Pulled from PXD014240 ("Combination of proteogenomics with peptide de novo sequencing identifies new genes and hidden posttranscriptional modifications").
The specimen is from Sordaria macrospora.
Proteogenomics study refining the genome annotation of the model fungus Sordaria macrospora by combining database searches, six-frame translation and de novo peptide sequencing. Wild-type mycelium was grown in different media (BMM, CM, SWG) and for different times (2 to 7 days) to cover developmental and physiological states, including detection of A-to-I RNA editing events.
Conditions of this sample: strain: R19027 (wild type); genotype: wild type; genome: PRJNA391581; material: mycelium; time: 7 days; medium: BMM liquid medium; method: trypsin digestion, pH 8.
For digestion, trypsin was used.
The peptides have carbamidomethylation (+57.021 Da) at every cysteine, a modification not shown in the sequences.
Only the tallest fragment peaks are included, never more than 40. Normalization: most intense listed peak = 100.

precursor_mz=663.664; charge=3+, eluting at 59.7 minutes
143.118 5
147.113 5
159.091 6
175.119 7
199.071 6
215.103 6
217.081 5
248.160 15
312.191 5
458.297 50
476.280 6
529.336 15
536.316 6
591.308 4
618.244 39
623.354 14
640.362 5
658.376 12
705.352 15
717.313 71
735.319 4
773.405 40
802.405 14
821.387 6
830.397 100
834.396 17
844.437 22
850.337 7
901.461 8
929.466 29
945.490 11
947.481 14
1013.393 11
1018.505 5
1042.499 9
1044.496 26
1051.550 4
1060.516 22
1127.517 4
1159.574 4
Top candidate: RWCDVLVDTADEAPLTK
Probability: 99%
Formula: C86H137N23O29S
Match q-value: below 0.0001
Protein: Fruit body lectin homologue (tap1, Q50IV4)
Location: 75-91
Organism: Sordaria macrospora
Residues whose order the peaks leave open: R1-D4, P14-L15
What each peak is: 147.11: y1; 159.09: imm. W; 199.07: internal DT-18; 215.10: internal DV; 217.08: internal DT; 248.16: y2; 312.19: internal PLT; 458.30: y4; 529.34: y5; 618.24: b4; 640.36: y6-18; 658.38: y6; 717.31: b5; 773.41: y7; 802.41: a6; 830.40: b6; 844.44: y8; 929.47: b7; 945.49: y9; 1042.50: y10-18; 1044.50: b8; 1060.52: y10; 1159.57: y11